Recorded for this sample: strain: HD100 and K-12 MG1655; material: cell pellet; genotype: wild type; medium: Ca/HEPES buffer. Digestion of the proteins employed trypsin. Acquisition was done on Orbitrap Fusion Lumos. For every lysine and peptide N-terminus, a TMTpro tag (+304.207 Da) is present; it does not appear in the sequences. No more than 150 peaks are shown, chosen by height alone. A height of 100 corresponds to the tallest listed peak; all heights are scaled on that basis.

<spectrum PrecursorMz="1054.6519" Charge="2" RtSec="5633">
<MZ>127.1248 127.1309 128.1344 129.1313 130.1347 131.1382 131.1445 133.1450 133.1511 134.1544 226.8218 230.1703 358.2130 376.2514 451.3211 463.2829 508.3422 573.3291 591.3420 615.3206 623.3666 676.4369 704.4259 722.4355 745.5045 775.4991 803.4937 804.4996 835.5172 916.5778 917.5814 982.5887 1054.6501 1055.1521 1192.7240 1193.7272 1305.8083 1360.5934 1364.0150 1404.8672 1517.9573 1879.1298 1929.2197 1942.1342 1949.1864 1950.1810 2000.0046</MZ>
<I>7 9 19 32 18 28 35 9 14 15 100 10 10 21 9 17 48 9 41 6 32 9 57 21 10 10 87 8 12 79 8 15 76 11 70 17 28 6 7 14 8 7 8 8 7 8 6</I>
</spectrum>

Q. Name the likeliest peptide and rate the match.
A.
  ASQLVLPLFLVDGK: 99%

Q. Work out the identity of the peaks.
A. y1+ = 451.3211 | y2+ = 508.3422 | y3+ = 623.3666 | y4+ = 722.4355 | y5+ = 835.5172 | y6+ = 982.5887 | y8+ = 1192.7240 | y9+ = 1305.8083 | y10+ = 1404.8672 | y11+ = 1517.9573 | b1+ = 376.2514 | b2+ = 463.2829 | b3+ = 591.3420 | b4+ = 704.4259 | b5+ = 803.4937 | b6+ = 916.5778 | b3-H2O+ = 573.3291 | a5+ = 775.4991 | precursor++ = 1054.6501 | internal-PLF = 358.2130 | reporter ion = 127.1248 | reporter ion = 127.1309 | reporter ion = 128.1344 | reporter ion = 129.1313 | reporter ion = 130.1347 | reporter ion = 131.1382 | reporter ion = 131.1445 | reporter ion = 133.1450 | reporter ion = 133.1511 | reporter ion = 134.1544 | b5+ isotope = 804.4996 | b6+ isotope = 917.5814 | precursor++ isotope = 1055.1521 | y8+ isotope = 1193.7272

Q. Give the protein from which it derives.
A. Delta-aminolevulinic acid dehydratase (hemB, Q6MHU2), residues 39 to 52.

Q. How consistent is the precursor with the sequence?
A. The mass error is -0.5 ppm, as the calculated m/z is 1054.6524.

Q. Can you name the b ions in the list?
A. b1, b2, b3, b4, b5 and b6.

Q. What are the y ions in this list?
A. y1, y2, y3, y4, y5, y6, y8, y9, y10 and y11.